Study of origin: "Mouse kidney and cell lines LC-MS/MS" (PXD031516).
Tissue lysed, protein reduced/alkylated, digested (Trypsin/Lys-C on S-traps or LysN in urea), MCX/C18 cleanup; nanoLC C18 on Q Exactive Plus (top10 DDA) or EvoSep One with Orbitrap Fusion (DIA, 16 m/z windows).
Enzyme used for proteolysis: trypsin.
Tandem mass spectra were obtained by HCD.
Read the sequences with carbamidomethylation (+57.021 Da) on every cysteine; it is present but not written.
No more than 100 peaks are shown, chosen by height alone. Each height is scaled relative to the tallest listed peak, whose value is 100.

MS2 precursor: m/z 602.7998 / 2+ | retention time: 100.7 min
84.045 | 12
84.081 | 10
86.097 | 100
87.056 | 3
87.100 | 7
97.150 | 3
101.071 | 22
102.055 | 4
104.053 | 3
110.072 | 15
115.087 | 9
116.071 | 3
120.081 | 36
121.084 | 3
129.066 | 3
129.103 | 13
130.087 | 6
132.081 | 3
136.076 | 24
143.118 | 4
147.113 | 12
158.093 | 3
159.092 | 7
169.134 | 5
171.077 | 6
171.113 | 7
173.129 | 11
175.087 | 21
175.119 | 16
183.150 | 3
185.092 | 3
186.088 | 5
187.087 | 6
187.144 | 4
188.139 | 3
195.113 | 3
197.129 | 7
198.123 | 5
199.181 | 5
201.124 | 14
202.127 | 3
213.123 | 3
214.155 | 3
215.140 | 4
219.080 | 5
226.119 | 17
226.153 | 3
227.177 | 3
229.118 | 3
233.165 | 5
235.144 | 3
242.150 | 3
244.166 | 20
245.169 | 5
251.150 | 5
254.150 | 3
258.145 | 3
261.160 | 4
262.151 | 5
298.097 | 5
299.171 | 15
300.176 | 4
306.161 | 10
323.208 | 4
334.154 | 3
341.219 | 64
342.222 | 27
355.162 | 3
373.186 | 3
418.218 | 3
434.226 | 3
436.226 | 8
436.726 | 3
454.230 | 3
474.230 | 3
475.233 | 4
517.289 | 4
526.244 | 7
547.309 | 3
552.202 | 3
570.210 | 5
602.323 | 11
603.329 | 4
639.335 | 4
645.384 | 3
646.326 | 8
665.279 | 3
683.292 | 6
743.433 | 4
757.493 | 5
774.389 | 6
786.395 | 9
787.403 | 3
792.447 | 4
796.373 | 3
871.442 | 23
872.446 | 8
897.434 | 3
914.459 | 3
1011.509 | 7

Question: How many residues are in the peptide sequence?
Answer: 9 residues.

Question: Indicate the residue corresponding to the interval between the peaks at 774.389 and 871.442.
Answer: The residue mass of proline (P) is 97.053, which matches the gap of 97.053.

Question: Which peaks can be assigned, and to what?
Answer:
* 120.081 = imm. F
* 871.442 = y7
* 101.071 = imm. Q
* 175.119 = y1
* 84.045 = imm. E-H2O
* 306.161 = a2
* 646.326 = y5
* 872.446 = y7 M+1
* 436.226 = y7(2+)
* 159.092 = imm. W
* 774.389 = y6
* 517.289 = y4
* 102.055 = imm. E
* 418.218 = y3
* 334.154 = b2
* 121.084 = imm. F M+1
* 436.726 = y7(2+) M+1
* 158.093 = y1-NH3

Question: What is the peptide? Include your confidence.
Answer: FWPQEVWGR (firm, 99%)
Further peaks fit a co-eluting peptide: CHGNTLLPQFLGMYR (3+, m/z 602.97): b2 298.097, y4 526.244, b5 570.210, b6 683.292, y6 786.395, b7 796.373, y7 914.459, y8 1011.509